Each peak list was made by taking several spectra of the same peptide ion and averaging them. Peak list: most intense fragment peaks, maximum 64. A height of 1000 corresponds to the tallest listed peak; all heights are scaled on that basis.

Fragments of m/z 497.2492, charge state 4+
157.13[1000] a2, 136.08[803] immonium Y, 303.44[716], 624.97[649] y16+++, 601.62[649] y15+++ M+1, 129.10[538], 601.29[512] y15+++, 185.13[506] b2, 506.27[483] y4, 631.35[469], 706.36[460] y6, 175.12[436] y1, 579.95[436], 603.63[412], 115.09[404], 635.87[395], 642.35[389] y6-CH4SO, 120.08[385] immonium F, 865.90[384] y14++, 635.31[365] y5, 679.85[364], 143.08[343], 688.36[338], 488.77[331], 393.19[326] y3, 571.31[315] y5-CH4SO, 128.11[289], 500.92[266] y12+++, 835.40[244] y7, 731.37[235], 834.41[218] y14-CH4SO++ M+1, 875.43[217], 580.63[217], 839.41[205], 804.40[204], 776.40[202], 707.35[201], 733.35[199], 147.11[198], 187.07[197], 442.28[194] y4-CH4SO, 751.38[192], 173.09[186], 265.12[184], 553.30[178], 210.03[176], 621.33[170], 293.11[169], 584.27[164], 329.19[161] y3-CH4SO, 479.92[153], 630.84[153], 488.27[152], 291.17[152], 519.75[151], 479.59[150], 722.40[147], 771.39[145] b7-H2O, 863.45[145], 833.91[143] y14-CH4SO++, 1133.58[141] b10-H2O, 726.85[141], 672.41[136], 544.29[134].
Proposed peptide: LAADDFRAKYEAELAM(+15.99)R
Assignment confidence: secure
Elemental formula: C86H136N24O28S
Calculated mass: 1984.9677 Da
Matched intensity: 48%
Backbone bonds with an ion: 10 of 16

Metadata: Organism(s): Escherichia coli. Ion dissociation was performed by HCD.